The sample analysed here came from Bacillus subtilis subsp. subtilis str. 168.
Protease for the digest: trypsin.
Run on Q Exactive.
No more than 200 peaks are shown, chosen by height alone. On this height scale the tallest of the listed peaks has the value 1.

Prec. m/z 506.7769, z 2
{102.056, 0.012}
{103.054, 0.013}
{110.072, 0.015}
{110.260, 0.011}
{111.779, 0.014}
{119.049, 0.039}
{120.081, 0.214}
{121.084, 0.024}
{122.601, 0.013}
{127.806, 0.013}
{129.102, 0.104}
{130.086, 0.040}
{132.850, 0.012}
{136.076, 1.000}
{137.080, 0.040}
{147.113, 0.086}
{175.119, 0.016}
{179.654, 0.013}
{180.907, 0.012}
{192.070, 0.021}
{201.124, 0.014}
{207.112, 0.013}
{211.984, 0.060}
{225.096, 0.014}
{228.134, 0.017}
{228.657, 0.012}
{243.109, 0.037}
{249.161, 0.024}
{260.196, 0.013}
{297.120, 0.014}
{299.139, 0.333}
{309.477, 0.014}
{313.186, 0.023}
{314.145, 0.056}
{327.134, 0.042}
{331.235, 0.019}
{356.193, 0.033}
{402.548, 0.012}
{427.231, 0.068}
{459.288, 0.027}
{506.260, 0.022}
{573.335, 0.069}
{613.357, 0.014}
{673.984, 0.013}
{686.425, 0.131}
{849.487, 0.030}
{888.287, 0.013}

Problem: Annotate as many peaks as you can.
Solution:
y1-H2O: 129.102
y1-NH3: 130.086
immonium Y: 136.076
immonium Y isotope: 137.080
y1: 147.113
int(IN): 228.134
int(NQ): 243.109
y2: 260.196
a2: 299.139
int(QAI): 313.186
int(NQA): 314.145
b2: 327.134
y3: 331.235
int(INQ): 356.193
int(INQA): 427.231
y4: 459.288
y5: 573.335
y6: 686.425
y7: 849.487

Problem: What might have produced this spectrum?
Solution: YYINQAIK
Match confidence: very high

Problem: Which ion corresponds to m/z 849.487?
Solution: Peak m/z 849.487 -> y7: the last 7 residues (YINQAIK), charge 1+.

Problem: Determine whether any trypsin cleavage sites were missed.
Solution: Zero missed sites.

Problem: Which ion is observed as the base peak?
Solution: At m/z 136.076: immonium Y, corresponding to the immonium ion of tyrosine.

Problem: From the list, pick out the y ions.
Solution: y1, y2, y3, y4, y5, y6 and y7.